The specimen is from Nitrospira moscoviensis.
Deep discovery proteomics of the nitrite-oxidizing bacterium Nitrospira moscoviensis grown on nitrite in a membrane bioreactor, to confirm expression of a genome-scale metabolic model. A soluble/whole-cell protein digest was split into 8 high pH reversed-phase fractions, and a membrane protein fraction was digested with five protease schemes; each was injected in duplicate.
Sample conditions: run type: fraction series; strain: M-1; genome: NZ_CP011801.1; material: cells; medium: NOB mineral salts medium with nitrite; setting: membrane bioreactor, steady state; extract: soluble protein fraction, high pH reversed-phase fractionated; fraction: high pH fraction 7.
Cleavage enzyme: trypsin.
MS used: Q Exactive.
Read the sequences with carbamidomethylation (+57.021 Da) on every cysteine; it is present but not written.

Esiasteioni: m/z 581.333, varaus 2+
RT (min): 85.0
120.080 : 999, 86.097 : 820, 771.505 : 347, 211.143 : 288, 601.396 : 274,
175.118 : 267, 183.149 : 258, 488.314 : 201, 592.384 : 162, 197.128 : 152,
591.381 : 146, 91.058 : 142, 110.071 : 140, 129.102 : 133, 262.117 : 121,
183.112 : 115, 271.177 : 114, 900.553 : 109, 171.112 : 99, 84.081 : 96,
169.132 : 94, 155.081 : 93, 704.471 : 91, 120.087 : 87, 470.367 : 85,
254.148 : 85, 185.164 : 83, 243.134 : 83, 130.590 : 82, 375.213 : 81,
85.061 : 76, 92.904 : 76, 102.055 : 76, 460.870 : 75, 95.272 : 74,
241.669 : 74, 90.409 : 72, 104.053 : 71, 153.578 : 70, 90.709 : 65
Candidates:
#1 GGFEGIISIIR	99%
Formula: C53H88N14O15
Bond coverage: 5 of 10
Source protein: DUF3422 domain-containing protein (NITMOv2_3590, A0A0K2GH96)
Position in protein: 341-351
Order not shown by the fragments: G1-F3, G5-I6, S8-I10
Peak labels: Imm-L/I 86.097 | Imm-E 102.055 | Imm-F 120.080 | internal GI 171.112 | y1 175.118 | b3 262.117 | y2-NH3 271.177 | y4 488.314 | y5 601.396 | y7 771.505 | y8 900.553